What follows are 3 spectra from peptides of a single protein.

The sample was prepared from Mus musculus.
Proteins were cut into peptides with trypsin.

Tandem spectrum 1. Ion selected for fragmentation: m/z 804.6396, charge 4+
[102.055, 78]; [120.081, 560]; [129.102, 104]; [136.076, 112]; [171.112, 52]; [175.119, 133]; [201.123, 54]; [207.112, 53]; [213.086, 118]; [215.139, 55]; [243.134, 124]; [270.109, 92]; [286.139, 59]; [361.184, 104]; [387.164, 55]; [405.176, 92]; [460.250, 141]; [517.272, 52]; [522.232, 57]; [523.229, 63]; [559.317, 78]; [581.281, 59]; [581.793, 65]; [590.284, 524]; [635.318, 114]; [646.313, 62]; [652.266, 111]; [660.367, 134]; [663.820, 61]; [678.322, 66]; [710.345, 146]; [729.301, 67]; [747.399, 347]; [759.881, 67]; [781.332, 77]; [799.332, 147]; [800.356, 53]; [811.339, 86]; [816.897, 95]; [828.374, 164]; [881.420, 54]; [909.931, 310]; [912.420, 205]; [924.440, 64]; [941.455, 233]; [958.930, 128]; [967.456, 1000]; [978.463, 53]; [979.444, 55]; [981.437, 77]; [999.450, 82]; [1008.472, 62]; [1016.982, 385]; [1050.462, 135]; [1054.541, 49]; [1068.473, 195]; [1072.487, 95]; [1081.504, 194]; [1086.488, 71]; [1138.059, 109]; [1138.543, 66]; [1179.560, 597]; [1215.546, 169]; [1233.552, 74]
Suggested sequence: AGLENEDVIIEVN[+0.9840]GENVQEEPYDRVVER 99%
Identified fragments: y1 (175.12); y8++ (517.27); y9++ (581.79); y10++ (646.31); y11++ (710.35); y12++ (759.88); y13++ (816.90); y14++ (881.42); y15++ (909.93); y16++ (967.46); y17++ (1016.98); y17+++ (678.32); y18++ (1081.50); y19++ (1138.06); b7 (729.30); b8 (828.37); b9 (941.46); b10 (1054.54); y16-NH3++ (958.93); y17-NH3++ (1008.47); y18-H2O++ (1072.49); b8-NH3 (811.34); b9-NH3 (924.44); int(GL) (171.11); int(LE-CO) (215.14); int(LE) (243.13); imm(E) (102.06); imm(Y) (136.08)

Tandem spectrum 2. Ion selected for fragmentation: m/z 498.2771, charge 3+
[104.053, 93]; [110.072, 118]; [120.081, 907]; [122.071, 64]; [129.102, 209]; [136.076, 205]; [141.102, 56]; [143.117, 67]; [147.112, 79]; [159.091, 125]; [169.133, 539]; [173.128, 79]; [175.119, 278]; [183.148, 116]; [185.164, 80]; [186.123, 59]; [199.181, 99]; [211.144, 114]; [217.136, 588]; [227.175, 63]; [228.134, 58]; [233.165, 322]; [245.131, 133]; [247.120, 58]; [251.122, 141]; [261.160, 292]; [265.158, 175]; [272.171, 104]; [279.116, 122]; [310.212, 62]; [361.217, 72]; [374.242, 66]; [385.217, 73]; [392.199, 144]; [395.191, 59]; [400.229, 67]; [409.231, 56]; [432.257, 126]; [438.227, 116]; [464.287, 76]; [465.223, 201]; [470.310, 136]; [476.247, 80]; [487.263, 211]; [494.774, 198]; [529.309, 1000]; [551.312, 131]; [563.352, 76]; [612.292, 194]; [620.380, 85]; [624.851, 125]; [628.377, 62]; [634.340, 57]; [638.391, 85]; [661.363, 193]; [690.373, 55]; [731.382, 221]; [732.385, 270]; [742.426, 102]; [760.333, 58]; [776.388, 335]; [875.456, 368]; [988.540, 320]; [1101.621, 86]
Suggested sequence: IMFLLVDK[+57.0215]ETAR 90%
Identified fragments: y1 (175.12); y4 (476.25); y5 (661.36); y6 (776.39); y7 (875.46); y7++ (438.23); y8 (988.54); y8++ (494.77); y9 (1101.62); y9++ (551.31); y10++ (624.85); y11++ (690.37); b2 (245.13); b3 (392.20); a2 (217.14); int(FLL) (374.24); imm(M) (104.05); imm(F) (120.08)

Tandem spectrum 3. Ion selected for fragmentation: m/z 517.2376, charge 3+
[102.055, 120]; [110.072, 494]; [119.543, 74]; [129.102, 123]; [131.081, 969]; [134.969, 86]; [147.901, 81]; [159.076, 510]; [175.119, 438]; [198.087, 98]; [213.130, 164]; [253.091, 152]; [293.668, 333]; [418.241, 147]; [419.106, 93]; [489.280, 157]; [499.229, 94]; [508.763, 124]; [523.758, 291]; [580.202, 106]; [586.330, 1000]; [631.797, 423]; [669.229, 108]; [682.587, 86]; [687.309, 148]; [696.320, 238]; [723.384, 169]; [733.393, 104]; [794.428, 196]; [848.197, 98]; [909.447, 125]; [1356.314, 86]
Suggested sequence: SAESEHDAHPAKDR 99%
Identified fragments: y1 (175.12); y3 (418.24); y4 (489.28); y5 (586.33); y5++ (293.67); y6 (723.38); y7 (794.43); y8 (909.45); y9++ (523.76); y11++ (631.80); y12++ (696.32); b2 (159.08); y12-H2O++ (687.31); a2 (131.08); int(HD) (253.09); imm(E) (102.06); imm(H) (110.07)

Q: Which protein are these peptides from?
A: Na(+)/H(+) exchange regulatory cofactor NHE-RF3 (Pdzk1, Q9JIL4).

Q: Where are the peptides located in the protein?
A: IMFLLVDKETAR (207-218), AGLENEDVIIEVNGENVQEEPYDRVVER (415-442), SAESEHDAHPAKDR (489-502).

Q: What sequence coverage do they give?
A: In residues: 54 of 519, or 10%.